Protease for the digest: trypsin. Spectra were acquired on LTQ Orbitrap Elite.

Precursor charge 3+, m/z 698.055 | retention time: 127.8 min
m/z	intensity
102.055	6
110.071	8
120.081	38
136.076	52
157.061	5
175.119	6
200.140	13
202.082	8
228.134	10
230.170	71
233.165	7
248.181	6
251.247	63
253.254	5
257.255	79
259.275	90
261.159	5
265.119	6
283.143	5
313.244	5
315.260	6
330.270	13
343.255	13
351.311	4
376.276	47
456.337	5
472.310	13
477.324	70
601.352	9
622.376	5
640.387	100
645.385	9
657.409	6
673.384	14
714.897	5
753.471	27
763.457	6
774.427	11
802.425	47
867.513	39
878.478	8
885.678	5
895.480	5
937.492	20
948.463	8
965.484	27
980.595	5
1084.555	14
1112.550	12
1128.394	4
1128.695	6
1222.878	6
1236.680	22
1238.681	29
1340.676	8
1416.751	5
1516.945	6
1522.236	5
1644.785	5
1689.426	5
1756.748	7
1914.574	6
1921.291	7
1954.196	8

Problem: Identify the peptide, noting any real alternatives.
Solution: {"SNNK(+229.16)EYFLNIYTK(+229.16)": 0.99}

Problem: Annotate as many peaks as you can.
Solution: y(1) +K(+229.16) at 376.28 | y(2) +T at 477.32 | y(3) +Y at 640.39 | y(4) +I at 753.47 | y(5) +N at 867.51 | y(6) +L at 980.60 | b(2) +SN at 202.08 | b(4) +NK(+229.16) at 673.38 | b(5) +E at 802.43 | b(6) +Y at 965.48 | b(7) +F at 1112.55 | y(3)-H2O at 622.38 | b(6)-NH3 at 948.46 | a(4) at 645.39 | a(5) at 774.43 | a(6) at 937.49 | a(7) at 1084.56 | int. LN-CO at 200.14 | int. LN at 228.13 | int. FL-CO at 233.17 | int. FL at 261.16 | int. YT at 265.12 | int. NK(+229.16) at 472.31 | int. NK(+229.16)E at 601.35 | E immonium at 102.06 | F immonium at 120.08 | Y immonium at 136.08 | intact tag at 230.17

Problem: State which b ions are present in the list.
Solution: b2, b4, b5, b6 and b7.